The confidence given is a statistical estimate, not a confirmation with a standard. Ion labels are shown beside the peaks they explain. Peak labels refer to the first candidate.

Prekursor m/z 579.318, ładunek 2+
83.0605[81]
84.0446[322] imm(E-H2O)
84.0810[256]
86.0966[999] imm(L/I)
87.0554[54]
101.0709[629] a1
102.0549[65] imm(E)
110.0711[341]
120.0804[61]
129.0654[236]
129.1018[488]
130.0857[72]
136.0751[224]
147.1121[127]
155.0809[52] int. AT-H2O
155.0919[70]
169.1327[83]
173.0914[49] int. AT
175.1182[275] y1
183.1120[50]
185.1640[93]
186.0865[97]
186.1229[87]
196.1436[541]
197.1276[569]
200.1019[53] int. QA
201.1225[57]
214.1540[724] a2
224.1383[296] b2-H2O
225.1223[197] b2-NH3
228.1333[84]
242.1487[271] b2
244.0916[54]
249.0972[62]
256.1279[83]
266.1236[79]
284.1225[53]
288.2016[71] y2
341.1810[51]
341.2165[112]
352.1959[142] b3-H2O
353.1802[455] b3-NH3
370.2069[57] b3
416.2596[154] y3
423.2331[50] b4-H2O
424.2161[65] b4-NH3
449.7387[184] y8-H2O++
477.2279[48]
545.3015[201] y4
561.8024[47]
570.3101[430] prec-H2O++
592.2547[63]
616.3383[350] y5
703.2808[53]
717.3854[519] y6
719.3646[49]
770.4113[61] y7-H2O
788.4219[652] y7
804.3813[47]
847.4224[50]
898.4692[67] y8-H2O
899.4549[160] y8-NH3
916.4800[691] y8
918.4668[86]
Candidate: QIQATAEQIR
Probability: 99%
Modifications: none
Calculated mass: 1156.6200 Da
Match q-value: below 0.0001
Measured neutral mass: 1156.621 Da

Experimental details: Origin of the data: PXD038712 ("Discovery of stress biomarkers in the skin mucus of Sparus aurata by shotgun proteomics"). Organism: Sparus aurata. Sample conditions: material: skin mucus; treatment: hypoxia. Enzymatic digestion was performed using trypsin. The mass spectrometer was Q Exactive.